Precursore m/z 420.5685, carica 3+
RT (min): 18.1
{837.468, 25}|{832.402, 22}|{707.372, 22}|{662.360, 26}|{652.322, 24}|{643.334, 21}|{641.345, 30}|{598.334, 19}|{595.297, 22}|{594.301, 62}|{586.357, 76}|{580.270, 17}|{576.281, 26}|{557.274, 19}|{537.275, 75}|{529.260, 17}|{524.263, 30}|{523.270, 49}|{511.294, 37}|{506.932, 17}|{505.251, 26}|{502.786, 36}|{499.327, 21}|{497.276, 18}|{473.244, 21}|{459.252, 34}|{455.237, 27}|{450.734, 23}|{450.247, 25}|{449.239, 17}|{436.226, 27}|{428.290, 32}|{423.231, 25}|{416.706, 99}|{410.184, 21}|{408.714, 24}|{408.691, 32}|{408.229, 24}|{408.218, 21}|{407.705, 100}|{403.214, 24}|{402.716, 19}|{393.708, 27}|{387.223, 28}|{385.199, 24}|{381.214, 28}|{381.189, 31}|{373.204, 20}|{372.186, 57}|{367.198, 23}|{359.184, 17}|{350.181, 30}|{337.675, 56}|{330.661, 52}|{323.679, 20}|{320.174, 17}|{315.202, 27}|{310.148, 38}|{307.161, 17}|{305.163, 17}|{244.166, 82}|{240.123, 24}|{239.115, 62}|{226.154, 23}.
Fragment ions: 244.166: y2+ | 315.202: y3+ | 428.290: y4+ | 499.327: y5+ | 586.357: y6+ | 837.468: y8+ | 511.294: y10++ | 239.115: b2+ | 310.148: b3+ | 423.231: b4+ | 537.275: b5+ | 337.675: b6++ | 381.189: b7++ | 832.402: b8+ | 416.706: b8++ | 473.244: b9++ | 226.154: y2-H2O+ | 502.786: y10-NH3++ | 372.186: b7-H2O++ | 407.705: b8-H2O++
Suggested sequence: THAINHSAIAPK
Probability correct: 99%
Also possible: none close
Mods: none; Calculated mass: 1258.6782 Da; Precursor error: +4.3 ppm; Share of listed intensity explained: 46%; Bond coverage: 9 of 11; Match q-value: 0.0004; Measured neutral mass: 1258.684 Da; Order not fixed by the main ion series: T1-H2, P11-K12

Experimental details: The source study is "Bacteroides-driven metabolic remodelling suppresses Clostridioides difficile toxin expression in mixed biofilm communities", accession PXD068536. Origin (species): Phocaeicola dorei CL02T00C15. Digestion of the proteins employed trypsin. The instrument in this experiment was timsTOF Pro.